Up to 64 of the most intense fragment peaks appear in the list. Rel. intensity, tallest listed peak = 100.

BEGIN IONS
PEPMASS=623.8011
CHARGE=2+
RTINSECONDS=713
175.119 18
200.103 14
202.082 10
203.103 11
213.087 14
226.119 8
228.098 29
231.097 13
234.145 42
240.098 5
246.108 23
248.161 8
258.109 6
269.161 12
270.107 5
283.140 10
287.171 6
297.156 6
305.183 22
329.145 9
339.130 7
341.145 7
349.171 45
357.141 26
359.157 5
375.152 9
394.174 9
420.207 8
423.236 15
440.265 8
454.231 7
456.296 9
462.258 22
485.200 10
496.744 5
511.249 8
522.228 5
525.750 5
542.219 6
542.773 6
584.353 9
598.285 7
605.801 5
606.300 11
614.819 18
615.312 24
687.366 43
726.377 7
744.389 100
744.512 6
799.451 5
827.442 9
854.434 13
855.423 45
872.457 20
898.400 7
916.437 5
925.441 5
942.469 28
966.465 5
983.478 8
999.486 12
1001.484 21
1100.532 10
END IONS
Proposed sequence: SGTEQGPQIDSK
Match confidence: 0.99
Competing matches: -
Modified residues: none
Elemental formula: C50H83N15O22
Calculated mass: 1245.5837 Da
Mass error: +3.2 ppm
Bonds covered: 7 of 11
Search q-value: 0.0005
Observed mass: 1245.588 Da
Residues whose order the peaks leave open: S1-T3, P7-Q8, S11-K12
Peak identities:
203.103 → internal TE-CO
213.087 → internal TE-H2O
226.119 → internal PQ
228.098 → b(3)-H2O
231.097 → internal TE
234.145 → y(2)
240.098 → internal EQ-H2O
246.108 → b(3)
258.109 → internal EQ
283.140 → internal QGP
341.145 → internal TEQ-H2O
349.171 → y(3)
357.141 → b(4)-H2O
359.157 → internal TEQ
375.152 → b(4)
454.231 → internal PQID
462.258 → y(4)
485.200 → b(5)-H2O
542.219 → b(6)-H2O
687.366 → y(6)
726.377 → y(7)-H2O
744.389 → y(7)
854.434 → y(8)-H2O
855.423 → y(8)-NH3
983.478 → y(9)-H2O
1001.484 → y(9)
Likely also present: RISVQNEDGTK/2 at m/z 623.82, with y(2) 248.161, y(3) 305.183, y(4) 420.207, b(4) 456.296, b(5) 584.353, b(7) 827.442, b(8) 942.469, b(9) 999.486, b(10) 1100.532

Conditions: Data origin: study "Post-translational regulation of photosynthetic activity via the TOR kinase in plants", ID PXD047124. Sample organism: Nicotiana benthamiana. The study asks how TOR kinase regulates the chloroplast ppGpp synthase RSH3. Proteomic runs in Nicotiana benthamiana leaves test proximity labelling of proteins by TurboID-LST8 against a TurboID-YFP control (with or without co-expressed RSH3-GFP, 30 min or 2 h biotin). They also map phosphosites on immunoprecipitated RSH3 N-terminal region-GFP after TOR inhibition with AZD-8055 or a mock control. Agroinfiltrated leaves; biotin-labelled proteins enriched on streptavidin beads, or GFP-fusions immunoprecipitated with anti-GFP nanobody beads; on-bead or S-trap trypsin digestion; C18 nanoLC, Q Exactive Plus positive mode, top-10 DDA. Sample conditions: material: leaf. Digestion protease: trypsin. The fragments were produced by HCD.